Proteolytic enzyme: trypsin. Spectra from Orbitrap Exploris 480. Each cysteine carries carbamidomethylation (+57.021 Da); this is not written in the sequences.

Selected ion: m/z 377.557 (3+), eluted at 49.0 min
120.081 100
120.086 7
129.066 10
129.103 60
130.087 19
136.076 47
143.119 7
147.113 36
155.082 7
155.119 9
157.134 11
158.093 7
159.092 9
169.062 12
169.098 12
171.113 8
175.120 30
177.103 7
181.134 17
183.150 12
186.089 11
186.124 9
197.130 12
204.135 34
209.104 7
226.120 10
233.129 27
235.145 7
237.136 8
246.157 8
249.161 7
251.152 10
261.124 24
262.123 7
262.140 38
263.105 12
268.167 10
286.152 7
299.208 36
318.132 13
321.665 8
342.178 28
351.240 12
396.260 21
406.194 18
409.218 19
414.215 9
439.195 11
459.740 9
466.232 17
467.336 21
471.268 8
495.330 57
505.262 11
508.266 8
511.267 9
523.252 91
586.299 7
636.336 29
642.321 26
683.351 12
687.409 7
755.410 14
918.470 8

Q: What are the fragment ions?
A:
* 147.113 = y(1)
* 262.140 = y(2)
* 466.232 = y(4)
* 523.252 = y(5)
* 636.336 = y(6)
* 299.208 = b(3)
* 396.260 = b(4)
* 495.330 = b(5)
* 129.103 = y(1)-H2O
* 130.087 = y(1)-NH3
* 467.336 = a(5)
* 268.167 = int. VAP
* 120.081 = imm F

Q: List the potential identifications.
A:
* KVAPVLGGFDK - 99%
Probable second peptide in the scan: LPYLHVSDGK/3 at m/z 376.87, with y(2) 204.135, y(4) 406.194, y(5) 505.262, y(6) 642.321, y(7) 755.410, y(8) 918.470